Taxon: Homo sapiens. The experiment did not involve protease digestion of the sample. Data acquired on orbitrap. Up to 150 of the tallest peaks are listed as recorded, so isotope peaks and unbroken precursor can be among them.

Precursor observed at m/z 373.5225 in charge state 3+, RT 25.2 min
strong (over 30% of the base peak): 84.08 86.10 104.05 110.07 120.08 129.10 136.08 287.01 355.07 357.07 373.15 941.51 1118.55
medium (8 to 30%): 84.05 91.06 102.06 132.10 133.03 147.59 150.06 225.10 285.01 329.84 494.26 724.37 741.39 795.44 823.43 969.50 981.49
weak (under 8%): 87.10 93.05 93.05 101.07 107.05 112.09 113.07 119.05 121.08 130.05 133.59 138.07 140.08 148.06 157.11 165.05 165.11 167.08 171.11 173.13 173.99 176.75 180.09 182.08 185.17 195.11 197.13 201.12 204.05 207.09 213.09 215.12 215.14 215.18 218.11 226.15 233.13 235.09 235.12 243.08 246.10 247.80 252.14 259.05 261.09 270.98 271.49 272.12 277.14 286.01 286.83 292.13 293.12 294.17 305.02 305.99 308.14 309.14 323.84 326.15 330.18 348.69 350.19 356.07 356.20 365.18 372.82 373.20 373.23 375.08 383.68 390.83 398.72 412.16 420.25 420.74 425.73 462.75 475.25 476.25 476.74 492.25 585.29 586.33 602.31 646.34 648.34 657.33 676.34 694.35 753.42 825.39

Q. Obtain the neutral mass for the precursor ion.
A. 1117.546 Da, the result of (m/z minus 1.00728) times 3.

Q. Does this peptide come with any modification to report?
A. No.

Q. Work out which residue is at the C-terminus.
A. Methionine (M).

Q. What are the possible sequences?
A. HRYQRVEM (99%)

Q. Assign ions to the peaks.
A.
84.05  Imm-E-H2O
101.07  Imm-Q
102.06  Imm-E
104.05  Imm-M
110.07  Imm-H
112.09  Imm-R-NH3
136.08  Imm-Y
147.59  b2^2
150.06  y1
261.09  y2-H2O
277.14  b2-NH3
294.17  b2
420.74  b6^2
476.74  b7-NH3^2
585.29  b4
724.37  b5-NH3
741.39  b5
823.43  b6-NH3
825.39  y6
941.51  a7
969.50  b7
981.49  y7
1118.55  precursor

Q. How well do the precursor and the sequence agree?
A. The computed m/z is 373.5223; the error is therefore +0.5 ppm.